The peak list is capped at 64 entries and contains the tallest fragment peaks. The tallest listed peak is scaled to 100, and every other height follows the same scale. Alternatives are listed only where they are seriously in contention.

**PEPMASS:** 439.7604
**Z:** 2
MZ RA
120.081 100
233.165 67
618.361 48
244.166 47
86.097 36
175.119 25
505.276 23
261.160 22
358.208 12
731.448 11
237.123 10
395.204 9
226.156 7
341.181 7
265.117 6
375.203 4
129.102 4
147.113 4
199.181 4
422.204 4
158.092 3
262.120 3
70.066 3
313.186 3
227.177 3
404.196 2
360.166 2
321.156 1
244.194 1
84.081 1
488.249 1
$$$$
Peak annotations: imm(P) = 70.066, imm(K-NH3) = 84.081, imm(L/I) = 86.097, imm(F) = 120.081, y1-H2O+ = 129.102, y1+ = 147.113, int(LI-CO) = 199.181, y2-H2O+ = 226.156, int(LI) = 227.177, a2+ = 233.165, y2+ = 244.166, b2+ = 261.160, int(FN) = 262.120, y3-NH3+ = 341.181, y3+ = 358.208, int(IFN) = 375.203, y4-NH3+ = 488.249, y4+ = 505.276, y5+ = 618.361, y6+ = 731.448
Candidates, best first:
#1 FLIFNPK | 99%
Modifications: none
Theoretical neutral mass: 877.5062 Da
Error: +0.1 ppm
Intensity explained: 86%
Cleavages seen: 6 of 6
Source protein: glycerol kinase (BJF96_g3892, A0A2J8C735)
Position in protein: 20-26
Neutral mass: 877.506 Da
Order not fixed by the main ion series: none

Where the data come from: Species: Verticillium dahliae JR2. The sample: strain: JR2; material: mycelium; medium: simulated xylem medium; time: 2 days; extract: GFP pull-down eluate. Digestion was done with trypsin. The instrument was Q Exactive HF. Fragment m/z values are singly charged equivalents where a charge could be assigned, and as recorded otherwise.